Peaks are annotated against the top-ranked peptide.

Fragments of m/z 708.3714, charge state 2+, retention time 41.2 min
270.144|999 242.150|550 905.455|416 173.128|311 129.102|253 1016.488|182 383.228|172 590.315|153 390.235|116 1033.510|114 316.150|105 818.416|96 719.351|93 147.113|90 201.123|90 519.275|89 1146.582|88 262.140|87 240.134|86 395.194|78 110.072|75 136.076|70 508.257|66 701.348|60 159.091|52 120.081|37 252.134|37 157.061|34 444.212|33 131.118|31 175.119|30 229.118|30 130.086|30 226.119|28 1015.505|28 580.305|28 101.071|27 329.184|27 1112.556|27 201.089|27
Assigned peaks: 147.113 [y_1+ +K] | 262.140 [y_2+ +D] | 390.235 [y_3+ +K] | 519.275 [y_4+ +E] | 590.315 [y_5+ +A] | 719.351 [y_6+ +E] | 818.416 [y_7+ +V] | 905.455 [y_8+ +S] | 1033.510 [y_9+ +Q] | 1146.582 [y_10+ +L] | 157.061 [b_2+ +(+27.99)-AG] | 270.144 [b_3+ +L] | 383.228 [b_4+ +L] | 129.102 [y_1-H2O+] | 130.086 [y_1-NH3+] | 701.348 [y_6-H2O+] | 1015.505 [y_9-H2O+] | 1016.488 [y_9-NH3+] | 508.257 [y_9-H2O++] | 252.134 [b_3-H2O+] | 580.305 [b_6-H2O+] | 242.150 [a_3+] | 201.089 [EA internal] | 201.123 [VE-CO internal] | 229.118 [VE internal] | 316.150 [SVE internal] | 101.071 [immonium Q]
Putative peptide: (+27.99)-AGLLQSVEAEKDK
Confidence: 0.90
Other possibilities: -
Elemental formula: C60H102N16O23; Intensity explained: 82%; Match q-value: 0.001; From protein: Calcium-binding and coiled-coil domain-containing protein 1 (CALCOCO1, Q9P1Z2); Position in protein: 413-425; Taxon: Homo sapiens; Precursor neutral mass: 1414.728 Da; Residues the ladder does not order: A1-G2

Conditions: Taxon: Homo sapiens. The sample was digested using trypsin. Measured on Q Exactive (HCD).